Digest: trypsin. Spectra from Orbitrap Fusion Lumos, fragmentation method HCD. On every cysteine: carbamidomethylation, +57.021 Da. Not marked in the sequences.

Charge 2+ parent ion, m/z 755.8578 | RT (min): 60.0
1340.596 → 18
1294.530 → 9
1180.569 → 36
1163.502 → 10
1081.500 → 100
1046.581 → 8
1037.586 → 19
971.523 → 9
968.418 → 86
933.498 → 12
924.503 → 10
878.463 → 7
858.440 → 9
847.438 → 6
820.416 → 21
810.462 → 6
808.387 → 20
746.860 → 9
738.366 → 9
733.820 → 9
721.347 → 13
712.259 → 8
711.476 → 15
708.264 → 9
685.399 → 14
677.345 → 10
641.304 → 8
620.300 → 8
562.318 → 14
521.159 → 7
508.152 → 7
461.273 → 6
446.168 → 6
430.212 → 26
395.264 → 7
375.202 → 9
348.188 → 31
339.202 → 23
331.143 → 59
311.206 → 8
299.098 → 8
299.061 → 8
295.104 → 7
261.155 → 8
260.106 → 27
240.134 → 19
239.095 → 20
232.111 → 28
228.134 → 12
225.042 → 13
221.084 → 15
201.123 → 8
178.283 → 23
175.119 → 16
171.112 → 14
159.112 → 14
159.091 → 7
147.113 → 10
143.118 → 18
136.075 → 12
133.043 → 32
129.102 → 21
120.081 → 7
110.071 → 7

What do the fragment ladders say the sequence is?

With m/z 755.8578 and charge 2+, the precursor has a neutral mass of 1509.701 Da.

y series (read from the C-terminus; start 19.018, water plus a proton):
y1 147.113: +128.095 = K
y2 261.155: +114.042 = N
y3 348.188: +87.033 = S
y4 461.273: +113.085 = L/I
y5 562.318: +101.045 = T
y6 677.345: +115.027 = D
y7 808.387: +131.042 = M
y8 968.418: +160.031 = C(+57.02)
y9 1081.500: +113.082 = L/I
y10 1180.569: +99.069 = V
y11 1340.596: +160.027 = C(+57.02)
Step from the last y ion to MH+: 170.11 = a gap (could be A + V, or G + L/I, in either order)

b series | from N-terminus | start H+ (1.007):
b2 171.112: +170.105 = a gap (could be A + V, or G + L/I, in either order)
b3 331.143: +160.031 = C(+57.02)
b4 430.212: +99.069 = V

What the steps support is (170.105 Da)CVLCMDTLSNK; they leave the rest open. Mass does not tell L from I, so L stands for either.

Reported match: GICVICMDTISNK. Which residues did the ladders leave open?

GI accounts for the 170.105 gap (calc. 170.106).
Its calculated mass is 1509.699 Da, and the precursor gives 1509.701.

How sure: 99%
Fragment assignments: y1 at 147.11 | y2 at 261.16 | y3 at 348.19 | y4 at 461.27 | y5 at 562.32 | y6 at 677.35 | y7 at 808.39 | y8 at 968.42 | y9 at 1081.50 | y10 at 1180.57 | y11 at 1340.60 | b2 at 171.11 | b3 at 331.14 | b4 at 430.21 | y1-18 at 129.10 | a2 at 143.12 | int IS at 201.12 | int CV-28 at 232.11 | int CV at 260.11 | int CMDT at 508.15 | immonium C(cam) at 133.04